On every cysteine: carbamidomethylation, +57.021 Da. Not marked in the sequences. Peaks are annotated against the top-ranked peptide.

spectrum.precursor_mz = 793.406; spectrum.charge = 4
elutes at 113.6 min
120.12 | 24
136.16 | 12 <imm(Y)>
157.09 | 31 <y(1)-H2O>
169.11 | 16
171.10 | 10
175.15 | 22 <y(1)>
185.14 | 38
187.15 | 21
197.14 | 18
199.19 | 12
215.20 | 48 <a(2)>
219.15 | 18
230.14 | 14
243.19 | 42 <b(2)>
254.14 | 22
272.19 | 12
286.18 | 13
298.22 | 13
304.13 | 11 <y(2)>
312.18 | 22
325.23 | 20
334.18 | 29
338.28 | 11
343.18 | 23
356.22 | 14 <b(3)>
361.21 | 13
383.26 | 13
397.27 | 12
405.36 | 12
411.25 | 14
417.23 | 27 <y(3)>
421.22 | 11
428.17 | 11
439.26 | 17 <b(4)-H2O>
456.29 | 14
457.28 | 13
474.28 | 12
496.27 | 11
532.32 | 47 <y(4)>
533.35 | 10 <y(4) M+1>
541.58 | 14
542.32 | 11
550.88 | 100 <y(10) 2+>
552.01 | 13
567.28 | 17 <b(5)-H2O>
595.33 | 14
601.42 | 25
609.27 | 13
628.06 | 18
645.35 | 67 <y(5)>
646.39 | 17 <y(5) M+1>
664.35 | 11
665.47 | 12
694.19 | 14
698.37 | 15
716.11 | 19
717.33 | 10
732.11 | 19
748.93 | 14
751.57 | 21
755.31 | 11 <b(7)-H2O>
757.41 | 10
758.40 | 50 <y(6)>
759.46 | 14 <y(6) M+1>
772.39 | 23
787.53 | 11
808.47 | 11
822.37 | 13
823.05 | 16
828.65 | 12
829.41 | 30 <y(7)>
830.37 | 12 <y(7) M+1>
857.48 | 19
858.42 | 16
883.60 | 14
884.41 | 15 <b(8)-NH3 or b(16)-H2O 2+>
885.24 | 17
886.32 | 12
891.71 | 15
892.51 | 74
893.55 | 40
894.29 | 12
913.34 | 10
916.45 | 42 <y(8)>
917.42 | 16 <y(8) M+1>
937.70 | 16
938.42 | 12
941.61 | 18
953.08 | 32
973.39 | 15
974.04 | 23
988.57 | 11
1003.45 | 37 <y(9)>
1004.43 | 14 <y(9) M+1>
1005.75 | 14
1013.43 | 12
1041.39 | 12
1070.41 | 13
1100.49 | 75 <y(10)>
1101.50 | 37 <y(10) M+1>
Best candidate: ELLTQMGQLYGHVADELATPSSAILDIER (prob. 99%)
Mods: none; Elemental formula: C138H224N36O47S; Theoretical neutral mass: 3169.5965 Da; Explained intensity: 41%; Neutral mass: 3169.595 Da

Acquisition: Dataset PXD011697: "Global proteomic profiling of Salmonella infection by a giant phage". Source organism: Salmonella phage SPN3US. The sample: material: cells; medium: M9CA medium with glucose. For digestion, trypsin was used. For these measurements the instrument was Orbitrap Fusion Lumos. Fragments were measured at unit resolution, so match them within 0.5 m/z.